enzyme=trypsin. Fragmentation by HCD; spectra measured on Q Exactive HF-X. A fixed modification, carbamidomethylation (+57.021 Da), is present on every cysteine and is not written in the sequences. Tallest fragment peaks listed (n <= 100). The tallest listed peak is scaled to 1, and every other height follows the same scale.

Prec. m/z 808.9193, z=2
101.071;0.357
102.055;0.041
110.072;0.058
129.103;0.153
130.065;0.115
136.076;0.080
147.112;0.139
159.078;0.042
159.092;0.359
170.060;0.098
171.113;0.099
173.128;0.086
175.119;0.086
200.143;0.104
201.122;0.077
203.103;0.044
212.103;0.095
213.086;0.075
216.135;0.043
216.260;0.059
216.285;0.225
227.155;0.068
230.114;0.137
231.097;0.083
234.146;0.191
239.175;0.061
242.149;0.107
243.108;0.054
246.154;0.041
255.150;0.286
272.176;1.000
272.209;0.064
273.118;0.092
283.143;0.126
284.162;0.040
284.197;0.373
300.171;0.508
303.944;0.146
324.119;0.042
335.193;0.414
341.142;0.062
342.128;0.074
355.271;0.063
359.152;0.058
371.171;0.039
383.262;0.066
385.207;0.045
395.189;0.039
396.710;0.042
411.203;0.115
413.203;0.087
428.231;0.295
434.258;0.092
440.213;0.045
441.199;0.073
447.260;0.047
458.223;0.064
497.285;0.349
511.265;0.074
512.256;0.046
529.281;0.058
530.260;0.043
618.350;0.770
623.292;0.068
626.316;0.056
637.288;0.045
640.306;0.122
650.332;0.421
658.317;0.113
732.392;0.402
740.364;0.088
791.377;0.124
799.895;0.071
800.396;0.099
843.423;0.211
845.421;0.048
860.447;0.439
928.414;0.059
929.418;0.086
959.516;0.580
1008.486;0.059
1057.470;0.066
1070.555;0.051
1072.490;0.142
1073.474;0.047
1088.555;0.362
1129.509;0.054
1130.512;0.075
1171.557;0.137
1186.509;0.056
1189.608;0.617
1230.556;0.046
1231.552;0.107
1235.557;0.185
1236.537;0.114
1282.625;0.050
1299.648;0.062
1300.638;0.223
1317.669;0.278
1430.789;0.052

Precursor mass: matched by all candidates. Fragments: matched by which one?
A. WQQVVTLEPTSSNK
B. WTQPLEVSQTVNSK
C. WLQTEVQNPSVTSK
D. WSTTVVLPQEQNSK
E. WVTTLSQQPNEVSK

Candidate C, WLQTEVQNPSVTSK.

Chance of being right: 99%
Assigned peaks: {"147.112": "y1", "234.146": "y2", "335.193": "y3", "434.258": "y4", "618.350": "y6", "732.392": "y7", "860.447": "y8", "959.516": "y9", "1088.555": "y10", "1189.608": "y11", "1317.669": "y12", "300.171": "b2", "428.231": "b3", "529.281": "b4", "658.317": "b5", "1282.625": "b11", "129.103": "y1-H2O", "216.135": "y2-H2O", "843.423": "y8-NH3", "1070.555": "y10-H2O", "1299.648": "y12-H2O", "1300.638": "y12-NH3", "650.332": "y12-H2O++", "411.203": "b3-NH3", "511.265": "b4-H2O", "512.256": "b4-NH3", "640.306": "b5-H2O", "740.364": "b6-NH3", "272.176": "a2", "800.396": "p-NH3++", "173.128": "internal VT-CO", "201.122": "internal VT", "203.103": "internal TE-CO", "212.103": "internal NP", "213.086": "internal TE-H2O", "230.114": "internal QT", "231.097": "internal TE", "242.149": "internal LQ", "243.108": "internal QN", "284.162": "internal PSV", "385.207": "internal PSVT", "458.223": "internal QTEV", "101.071": "Q immonium", "102.055": "E immonium", "159.092": "W immonium"}